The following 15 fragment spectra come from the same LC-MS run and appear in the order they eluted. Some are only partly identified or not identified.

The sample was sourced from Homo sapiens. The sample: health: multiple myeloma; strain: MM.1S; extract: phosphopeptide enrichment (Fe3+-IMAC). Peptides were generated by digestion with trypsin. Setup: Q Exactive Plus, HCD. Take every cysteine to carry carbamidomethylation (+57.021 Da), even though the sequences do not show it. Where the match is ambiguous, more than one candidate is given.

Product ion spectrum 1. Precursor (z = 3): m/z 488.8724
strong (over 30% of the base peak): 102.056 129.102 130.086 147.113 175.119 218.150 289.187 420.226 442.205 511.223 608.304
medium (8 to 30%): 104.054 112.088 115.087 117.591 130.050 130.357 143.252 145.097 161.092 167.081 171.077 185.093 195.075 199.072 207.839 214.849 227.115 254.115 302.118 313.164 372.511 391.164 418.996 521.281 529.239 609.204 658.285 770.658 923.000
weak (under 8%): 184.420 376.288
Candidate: SRS[Phospho]ESETSTMAAK
Confidence in the match: strong
Next best: S[Phospho]RSESETSTMAAK [very weak]
The doubt is over which residue is modified.
Formula: C53H94N17O27PS
Intensity explained: 67%
Fragment annotation (first sequence): [(129.102, "y1-H2O"), (102.056, "imm. E"), (147.113, "y1"), (289.187, "y3"), (218.150, "y2"), (442.205, "b4-H3PO4"), (420.226, "y4"), (130.086, "y1-NH3"), (608.304, "y6"), (609.204, "b5-H2O"), (521.281, "y5"), (529.239, "b5-H3PO4"), (658.285, "b6-H3PO4"), (104.054, "imm. M"), (227.115, "b2-NH3"), (313.164, "b3-H3PO4"), (145.097, "y3^2"), (391.164, "int. STMA"), (112.088, "imm. R-NH3")]

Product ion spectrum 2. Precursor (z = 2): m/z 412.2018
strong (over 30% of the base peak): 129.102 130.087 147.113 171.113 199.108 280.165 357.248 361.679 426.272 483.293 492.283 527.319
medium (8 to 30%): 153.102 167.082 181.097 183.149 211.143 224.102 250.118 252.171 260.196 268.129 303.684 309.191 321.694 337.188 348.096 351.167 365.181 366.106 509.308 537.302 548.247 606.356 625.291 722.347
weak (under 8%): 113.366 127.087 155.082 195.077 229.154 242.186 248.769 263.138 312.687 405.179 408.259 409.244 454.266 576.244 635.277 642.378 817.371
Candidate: TPTS[Phospho]PLK
Confidence in the match: strong
Next best: TPT[Phospho]SPIK [very weak]
Formula: C33H59N8O14P
Intensity explained: 59%
Fragment annotation (first sequence): [(130.087, "y1-NH3"), (147.113, "y1"), (171.113, "a2"), (129.102, "y1-H2O"), (361.679, "y6^2"), (426.272, "y4-H3PO4"), (357.248, "y3"), (527.319, "y5-H3PO4"), (199.108, "b2"), (181.097, "b2-H2O"), (183.149, "int. PL-CO"), (366.106, "int. PTS[Phospho]"), (625.291, "y5"), (722.347, "y6"), (211.143, "int. PL"), (348.096, "int. PTS[Phospho]-H2O"), (260.196, "y2"), (312.687, "y6-H3PO4^2"), (576.244, "int. PTS[Phospho]PL"), (242.186, "y2-H2O")]

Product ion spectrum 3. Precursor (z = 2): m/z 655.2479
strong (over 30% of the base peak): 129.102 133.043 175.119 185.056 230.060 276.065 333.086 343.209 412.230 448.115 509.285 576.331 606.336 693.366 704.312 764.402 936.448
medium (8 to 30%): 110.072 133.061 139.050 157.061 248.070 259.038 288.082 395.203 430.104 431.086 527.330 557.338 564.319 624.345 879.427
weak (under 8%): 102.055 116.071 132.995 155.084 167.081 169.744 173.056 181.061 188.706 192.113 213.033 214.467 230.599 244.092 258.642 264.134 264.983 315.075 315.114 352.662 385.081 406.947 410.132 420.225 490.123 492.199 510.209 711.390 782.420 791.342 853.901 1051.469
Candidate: CDGDASPPS[Phospho]PAR
Confidence in the match: very strong
Formula: C48H77N16O23PS
Intensity explained: 63%
Fragment annotation: [(606.336, "y6-H3PO4"), (343.209, "y3"), (133.043, "a1"), (693.366, "y7-H3PO4"), (276.065, "b2"), (764.402, "y8-H3PO4"), (412.230, "y4-H3PO4"), (509.285, "y5-H3PO4"), (448.115, "b4"), (175.119, "y1"), (333.086, "b3"), (704.312, "y6"), (936.448, "y10-H3PO4"), (288.082, "int. DGD"), (248.070, "a2"), (879.427, "y9-H3PO4"), (430.104, "b4-H2O"), (510.209, "y4"), (173.056, "int. DG"), (244.092, "int. GDA"), (315.075, "b3-H2O"), (791.342, "y7"), (1051.469, "y11-H3PO4"), (492.199, "y4-H2O"), (352.662, "y6^2")]

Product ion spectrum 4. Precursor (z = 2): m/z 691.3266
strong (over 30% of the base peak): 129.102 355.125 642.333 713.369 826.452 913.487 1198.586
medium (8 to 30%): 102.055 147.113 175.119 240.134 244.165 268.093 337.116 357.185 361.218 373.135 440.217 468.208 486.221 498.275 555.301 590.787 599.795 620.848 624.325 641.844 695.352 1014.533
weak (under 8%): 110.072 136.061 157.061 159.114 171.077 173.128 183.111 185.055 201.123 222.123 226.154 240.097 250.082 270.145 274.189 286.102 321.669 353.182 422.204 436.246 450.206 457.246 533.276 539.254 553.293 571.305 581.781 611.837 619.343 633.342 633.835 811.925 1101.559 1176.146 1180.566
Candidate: LS[Phospho]STSLASGHSVR
Confidence in the match: moderate
Next best: LSS[Phospho]TSLASGHSVR [very weak]
The doubt is over which residue is modified.
Fragment annotation (first sequence): [(713.369, "y7"), (642.333, "y6"), (826.452, "y8"), (913.487, "y9"), (175.119, "y1"), (555.301, "y5"), (1014.533, "y10"), (361.218, "y3"), (357.185, "y7^2"), (624.325, "y6-H2O"), (498.275, "y4"), (695.352, "y7-H2O"), (457.246, "y9^2"), (270.145, "b3-H3PO4"), (173.128, "int. SL-CO"), (321.669, "y6^2"), (110.072, "imm. H"), (201.123, "int. SL"), (183.111, "b2-H3PO4"), (571.305, "b6-H3PO4"), (1101.559, "y11"), (274.189, "y2")]

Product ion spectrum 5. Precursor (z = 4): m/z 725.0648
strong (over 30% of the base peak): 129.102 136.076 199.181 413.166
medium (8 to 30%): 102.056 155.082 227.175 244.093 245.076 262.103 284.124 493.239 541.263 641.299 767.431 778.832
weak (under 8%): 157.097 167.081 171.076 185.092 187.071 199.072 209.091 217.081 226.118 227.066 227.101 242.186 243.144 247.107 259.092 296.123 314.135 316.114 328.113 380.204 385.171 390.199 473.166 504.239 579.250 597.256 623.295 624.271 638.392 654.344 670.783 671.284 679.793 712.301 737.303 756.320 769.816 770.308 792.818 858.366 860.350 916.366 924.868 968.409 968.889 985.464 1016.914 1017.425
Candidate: LLKPGEEPSEYT[Phospho]DEEDTKDHNKQD
Confidence in the match: strong
Next best: LLKPGEEPS[Phospho]EYTDEEDTKDHNKQD [very weak]
The doubt is over which residue is modified.
Formula: C118H182N31O52P
Intensity explained: 55%
Fragment annotation (first sequence): [(136.076, "imm. Y"), (413.166, "int. PGEE"), (199.181, "a2"), (284.124, "int. PGE"), (245.076, "y2-NH3"), (244.093, "y2-H2O"), (778.832, "y13-H3PO4^2"), (102.056, "imm. E"), (262.103, "y2"), (641.299, "y5"), (493.239, "y8^2"), (767.431, "b7"), (227.175, "b2"), (314.135, "int. EPS"), (756.320, "y6"), (296.123, "int. EPS-H2O"), (390.199, "y3"), (985.464, "y8"), (860.350, "y14-H3PO4^2"), (504.239, "y4"), (623.295, "y5-H2O"), (1016.914, "y17-H3PO4^2"), (924.868, "y15-H3PO4^2"), (316.114, "int. GEE"), (671.284, "y11-NH3^2"), (968.409, "y16-H3PO4^2"), (737.303, "y12^2"), (380.204, "int. HNK"), (670.783, "y11-H2O^2"), (624.271, "y5-NH3"), (638.392, "b6"), (679.793, "y11^2")]

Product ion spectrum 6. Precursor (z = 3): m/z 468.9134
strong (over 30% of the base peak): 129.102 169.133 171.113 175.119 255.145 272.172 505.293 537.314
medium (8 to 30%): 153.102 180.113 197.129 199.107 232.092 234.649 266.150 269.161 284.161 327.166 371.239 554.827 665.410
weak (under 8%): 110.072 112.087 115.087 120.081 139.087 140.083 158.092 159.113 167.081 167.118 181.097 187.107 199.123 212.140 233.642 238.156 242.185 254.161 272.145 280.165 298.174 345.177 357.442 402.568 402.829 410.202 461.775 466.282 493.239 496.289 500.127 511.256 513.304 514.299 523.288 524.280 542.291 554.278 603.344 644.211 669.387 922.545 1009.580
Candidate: TPVSGSLKS[Phospho]PVPR
Confidence in the match: very strong
Formula: C58H102N17O21P
Intensity explained: 71%
Fragment annotation: [(272.172, "y2"), (169.133, "int. PV-CO"), (537.314, "y5-H3PO4"), (505.293, "y10-H3PO4^2"), (171.113, "a2"), (255.145, "y2-NH3"), (175.119, "y1"), (197.129, "int. PV"), (199.107, "b2"), (234.649, "y4^2"), (554.827, "y11-H3PO4^2"), (665.410, "y6-H3PO4"), (269.161, "y5-H3PO4^2"), (232.092, "int. SGS"), (371.239, "y3"), (284.161, "int. PVS"), (266.150, "int. PVS-H2O"), (242.185, "int. LK"), (112.087, "imm. R-NH3"), (1009.580, "y10-H3PO4"), (922.545, "y9-H3PO4"), (181.097, "b2-H2O"), (158.092, "y1-NH3"), (554.278, "y10^2"), (298.174, "b3"), (511.256, "b6-H2O"), (159.113, "int. VS-CO"), (461.775, "y9-H3PO4^2"), (345.177, "int. SGSL"), (187.107, "int. VS"), (254.161, "y2-H2O"), (280.165, "b3-H2O"), (603.344, "y12-H3PO4^2")]

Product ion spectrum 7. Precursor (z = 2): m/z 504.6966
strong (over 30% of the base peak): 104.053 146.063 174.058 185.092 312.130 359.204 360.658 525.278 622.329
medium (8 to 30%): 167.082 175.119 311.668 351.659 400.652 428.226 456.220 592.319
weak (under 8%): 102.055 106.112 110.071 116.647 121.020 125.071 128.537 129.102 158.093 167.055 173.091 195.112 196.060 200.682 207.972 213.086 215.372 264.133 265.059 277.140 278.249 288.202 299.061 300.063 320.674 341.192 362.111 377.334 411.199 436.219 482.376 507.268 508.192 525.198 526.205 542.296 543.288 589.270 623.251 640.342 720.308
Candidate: [Acetyl]-MDPPS[Phospho]PSR
Confidence in the match: very strong
Formula: C38H62N11O17PS
Intensity explained: 78%
Fragment annotation: [(525.278, "y5-H3PO4"), (360.658, "y6^2"), (146.063, "a1"), (359.204, "y3"), (312.130, "y5^2"), (174.058, "b1"), (185.092, "int. PS"), (622.329, "y6-H3PO4"), (104.053, "imm. M"), (428.226, "y4-H3PO4"), (175.119, "y1"), (311.668, "y6-H3PO4^2"), (167.082, "int. PS-H2O"), (623.251, "y5"), (720.308, "y6"), (362.111, "int. PPS[Phospho]"), (213.086, "int. DP"), (526.205, "y4"), (195.112, "int. PP"), (508.192, "y4-H2O"), (341.192, "y3-H2O"), (158.093, "y1-NH3"), (265.059, "int. PS[Phospho]")]

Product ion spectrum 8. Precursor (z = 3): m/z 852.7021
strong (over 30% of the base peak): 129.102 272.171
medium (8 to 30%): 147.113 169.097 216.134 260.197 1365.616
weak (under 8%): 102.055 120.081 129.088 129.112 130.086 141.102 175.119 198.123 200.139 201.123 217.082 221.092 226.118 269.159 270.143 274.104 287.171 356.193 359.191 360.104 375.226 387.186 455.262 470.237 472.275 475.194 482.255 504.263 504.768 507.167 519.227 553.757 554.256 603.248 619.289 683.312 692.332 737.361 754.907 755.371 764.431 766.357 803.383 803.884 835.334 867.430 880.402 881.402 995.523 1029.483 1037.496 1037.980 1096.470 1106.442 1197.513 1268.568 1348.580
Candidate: ASKS[Phospho]VS[Phospho]NGTAKPATSENFDEDLK
Confidence in the match: weak
Next best: ASKS[Phospho]VSNGT[Phospho]AKPATSENFDEDLK [very weak]; ASKSVS[Phospho]NGT[Phospho]AKPATSENFDEDLK [very weak]
The doubt is over which residue is modified.
Fragment annotation (first sequence): [(129.102, "y1-H2O"), (260.197, "y2"), (1365.616, "y12"), (147.113, "y1"), (1096.470, "y9"), (130.086, "y1-NH3"), (683.312, "y12^2"), (356.193, "b4-H3PO4"), (1197.513, "y10"), (766.357, "y6"), (881.402, "y7 iso1"), (1268.568, "y11"), (504.263, "y4"), (269.159, "b3-H2O"), (619.289, "y5"), (880.402, "y7"), (287.171, "b3"), (1348.580, "y12-NH3"), (360.104, "int. DED"), (270.143, "b3-NH3"), (102.055, "imm. E"), (375.226, "y3"), (120.081, "imm. F"), (455.262, "b5-H3PO4"), (507.167, "int. FDED")]

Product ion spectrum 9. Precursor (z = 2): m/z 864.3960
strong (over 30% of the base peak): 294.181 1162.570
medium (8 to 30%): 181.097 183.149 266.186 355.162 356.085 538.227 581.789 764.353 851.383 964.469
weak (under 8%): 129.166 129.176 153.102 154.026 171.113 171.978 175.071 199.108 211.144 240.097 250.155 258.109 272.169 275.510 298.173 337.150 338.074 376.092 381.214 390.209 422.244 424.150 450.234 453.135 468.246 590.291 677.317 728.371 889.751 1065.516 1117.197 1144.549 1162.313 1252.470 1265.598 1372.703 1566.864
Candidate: SST[Phospho]PLPTISSSAENTR
Confidence in the match: very strong
Formula: C67H115N20O31P
Intensity explained: 68%
Fragment annotation: [(1162.570, "y11"), (851.383, "y8"), (183.149, "int. PL-CO"), (581.789, "y11^2"), (356.085, "b3"), (355.162, "b4-H3PO4"), (964.469, "y9"), (181.097, "int. PT-H2O"), (764.353, "y7"), (728.371, "y14-H3PO4^2"), (1144.549, "y11-H2O"), (1372.703, "y13"), (171.113, "int. PT-CO"), (199.108, "int. PT"), (338.074, "b3-H2O"), (1065.516, "y10"), (453.135, "b4"), (175.071, "b2"), (390.209, "y3"), (590.291, "y5"), (211.144, "int. PL"), (677.317, "y6"), (468.246, "b5-H3PO4"), (258.109, "b3-H3PO4")]

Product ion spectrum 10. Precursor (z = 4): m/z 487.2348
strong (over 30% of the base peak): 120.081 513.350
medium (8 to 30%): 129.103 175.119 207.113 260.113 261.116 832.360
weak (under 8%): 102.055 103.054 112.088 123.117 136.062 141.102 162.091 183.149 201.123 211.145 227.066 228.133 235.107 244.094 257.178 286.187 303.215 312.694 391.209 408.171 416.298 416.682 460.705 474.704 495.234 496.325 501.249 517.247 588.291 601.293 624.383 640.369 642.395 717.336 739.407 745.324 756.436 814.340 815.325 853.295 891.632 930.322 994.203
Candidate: FSFRS[Phospho]QEDLNEPIKR
Confidence in the match: strong
Next best: FS[Phospho]FRSQEDLNEPIKR [very weak]
The doubt is over which residue is modified.
Formula: C82H129N24O29P
Intensity explained: 68%
Fragment annotation (first sequence): [(120.081, "imm. F"), (513.350, "y4"), (175.119, "y1"), (207.113, "a2"), (257.178, "y4^2"), (102.055, "imm. E"), (303.215, "y2"), (756.436, "y6"), (312.694, "y5-H2O^2"), (642.395, "y5"), (183.149, "int. PI-CO"), (416.298, "y3"), (739.407, "y6-NH3"), (228.133, "int. LN"), (235.107, "b2"), (624.383, "y5-H2O"), (815.325, "b6-H2O"), (496.325, "y4-NH3"), (211.145, "int. PI"), (244.094, "int. NE"), (112.088, "imm. R-NH3"), (391.209, "int. SFR"), (286.187, "y2-NH3")]

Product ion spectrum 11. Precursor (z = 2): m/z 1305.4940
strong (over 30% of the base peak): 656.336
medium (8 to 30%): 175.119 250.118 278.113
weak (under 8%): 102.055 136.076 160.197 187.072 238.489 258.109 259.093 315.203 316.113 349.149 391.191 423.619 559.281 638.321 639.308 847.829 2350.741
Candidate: NYAGEEEEEGSGSS[Phospho]EGFDPPATDR
Confidence in the match: very weak
Next best: NYAGEEEEEGSGS[Phospho]SEGFDPPATDR [very weak]; NYAGEEEEEGS[Phospho]GSSEGFDPPATDR [very weak]
The doubt is over which residue is modified.
Fragment annotation (first sequence): [(656.336, "y6"), (175.119, "y1"), (278.113, "b2"), (250.118, "a2"), (638.321, "y6-H2O"), (559.281, "y5"), (259.093, "int. EE"), (349.149, "b3"), (136.076, "imm. Y"), (258.109, "int. AGE"), (187.072, "int. GE"), (391.191, "y3"), (639.308, "y6-NH3"), (102.055, "imm. E"), (316.113, "int. GEE")]

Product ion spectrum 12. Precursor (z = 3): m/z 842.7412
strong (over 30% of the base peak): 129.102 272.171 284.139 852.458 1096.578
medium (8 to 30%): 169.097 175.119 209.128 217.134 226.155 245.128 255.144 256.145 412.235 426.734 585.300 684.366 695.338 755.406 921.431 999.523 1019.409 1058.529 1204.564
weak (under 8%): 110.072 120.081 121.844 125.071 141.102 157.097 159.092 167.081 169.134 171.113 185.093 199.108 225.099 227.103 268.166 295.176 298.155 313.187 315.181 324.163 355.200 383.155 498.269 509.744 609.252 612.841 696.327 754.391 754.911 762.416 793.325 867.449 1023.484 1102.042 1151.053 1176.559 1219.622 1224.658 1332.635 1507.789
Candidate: KPSPSES[Phospho]PEPWKPFPAVSPEPR
Confidence in the match: moderate
Next best: KPSPS[Phospho]ESPEPWKPFPAVSPEPR [very weak]
The doubt is over which residue is modified.
Fragment annotation (first sequence): [(1096.578, "y10"), (852.458, "y8"), (272.171, "y2"), (284.139, "int. PW"), (226.155, "b2"), (217.134, "int. PF-CO"), (256.145, "int. PW-CO"), (412.235, "int. PWK"), (921.431, "b9-H3PO4"), (426.734, "y8^2"), (585.300, "y5"), (695.338, "b7-H3PO4"), (169.097, "int. PA"), (245.128, "int. PF"), (755.406, "y7"), (175.119, "y1"), (1019.409, "b9"), (1204.564, "b11-H3PO4"), (684.366, "y6"), (999.523, "y9"), (255.144, "y2-NH3"), (1058.529, "y19-H3PO4^2"), (209.128, "b2-NH3"), (498.269, "y4"), (612.841, "y11^2"), (227.103, "int. PE"), (185.093, "int. PS"), (315.181, "int. WK"), (793.325, "b7"), (159.092, "imm. W"), (1102.042, "y20-H3PO4^2"), (157.097, "b3^2"), (1224.658, "y11"), (509.744, "b10-H3PO4^2"), (355.200, "int. PAVS"), (141.102, "int. PA-CO"), (120.081, "imm. F"), (867.449, "y15^2"), (1176.559, "b21^2"), (295.176, "b3-H2O"), (313.187, "b3"), (167.081, "int. PS-H2O"), (171.113, "int. AV"), (268.166, "int. PAV"), (199.108, "int. PE-CO"), (1507.789, "y13")]

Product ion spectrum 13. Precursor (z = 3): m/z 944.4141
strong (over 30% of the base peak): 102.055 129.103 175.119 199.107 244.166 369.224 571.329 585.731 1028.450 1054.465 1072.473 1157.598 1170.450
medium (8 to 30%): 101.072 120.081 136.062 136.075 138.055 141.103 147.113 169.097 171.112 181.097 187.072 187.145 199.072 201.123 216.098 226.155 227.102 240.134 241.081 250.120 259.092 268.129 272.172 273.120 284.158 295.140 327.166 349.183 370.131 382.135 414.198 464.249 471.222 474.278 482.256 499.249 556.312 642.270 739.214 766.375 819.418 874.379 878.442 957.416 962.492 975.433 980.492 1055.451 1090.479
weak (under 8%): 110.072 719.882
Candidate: TLS[Phospho]PTPASATAPTSQGIPTSDEEST[Phospho]PK
Confidence in the match: very weak
Next best: TLS[Phospho]PTPASATAPTSQGIPTSDEES[Phospho]TPK [very weak]; T[Phospho]LSPTPASATAPTSQGIPTSDEEST[Phospho]PK [very weak]; T[Phospho]LSPTPASATAPTSQGIPTSDEES[Phospho]TPK [very weak]
The doubt is over which residue is modified.
Fragment annotation (first sequence): [(1072.473, "y10-H3PO4"), (244.166, "y2"), (129.103, "y1-H2O"), (585.731, "y10^2"), (102.055, "imm. E"), (1170.450, "y10"), (471.222, "int. PTSQG"), (414.198, "int. PTSQ"), (874.379, "y8-H3PO4"), (147.113, "y1"), (273.120, "int. SQG"), (980.492, "b11-H3PO4"), (499.249, "int. PASATA"), (975.433, "y9-H3PO4"), (226.155, "y2-H2O"), (382.135, "b3"), (284.158, "b3-H3PO4"), (101.072, "imm. Q"), (642.270, "y11^2"), (327.166, "int. PASA"), (187.145, "a2"), (482.256, "b5-H3PO4")]

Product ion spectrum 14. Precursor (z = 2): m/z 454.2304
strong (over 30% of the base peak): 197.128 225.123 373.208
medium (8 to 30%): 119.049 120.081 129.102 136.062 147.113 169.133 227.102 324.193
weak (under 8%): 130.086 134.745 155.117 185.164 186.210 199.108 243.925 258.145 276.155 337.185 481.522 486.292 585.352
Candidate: [Acetyl]-S[Phospho]LVIPEK
Confidence in the match: very strong
Formula: C38H67N8O15P
Intensity explained: 54%
Fragment annotation: [(373.208, "y3"), (225.123, "b2-H3PO4"), (147.113, "y1"), (227.102, "int. PE"), (129.102, "y1-H2O"), (324.193, "b3-H3PO4"), (199.108, "int. PE-CO"), (130.086, "y1-NH3"), (486.292, "y4"), (258.145, "y2-H2O"), (276.155, "y2")]

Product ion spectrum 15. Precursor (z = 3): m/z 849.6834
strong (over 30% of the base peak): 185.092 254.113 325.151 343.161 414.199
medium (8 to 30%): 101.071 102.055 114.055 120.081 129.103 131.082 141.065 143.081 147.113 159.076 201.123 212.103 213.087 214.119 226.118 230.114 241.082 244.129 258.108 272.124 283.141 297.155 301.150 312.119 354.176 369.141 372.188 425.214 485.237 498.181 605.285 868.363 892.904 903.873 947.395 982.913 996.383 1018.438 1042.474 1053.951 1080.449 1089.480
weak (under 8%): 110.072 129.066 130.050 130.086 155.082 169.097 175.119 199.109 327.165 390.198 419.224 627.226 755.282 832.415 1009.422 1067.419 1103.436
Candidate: AASAAAAS[Phospho]AAAASAASGS[Phospho]PGPGEGSAGGEK
Confidence in the match: weak
Next best: AASAAAASAAAASAAS[Phospho]GS[Phospho]PGPGEGSAGGEK [very weak]; AASAAAAS[Phospho]AAAASAAS[Phospho]GSPGPGEGSAGGEK [very weak]; AASAAAASAAAAS[Phospho]AASGS[Phospho]PGPGEGSAGGEK [very weak]
The doubt is over which residue is modified.
Fragment annotation (first sequence): [(212.103, "b3-H2O"), (230.114, "b3"), (947.395, "b12-H2O"), (283.141, "b4-H2O"), (354.176, "b5-H2O"), (372.188, "b5"), (301.150, "b4"), (1042.474, "y12"), (129.103, "y1-H2O"), (143.081, "b2"), (102.055, "imm. E"), (425.214, "b6-H2O"), (605.285, "y7"), (147.113, "y1"), (130.086, "y1-NH3"), (390.198, "y4")]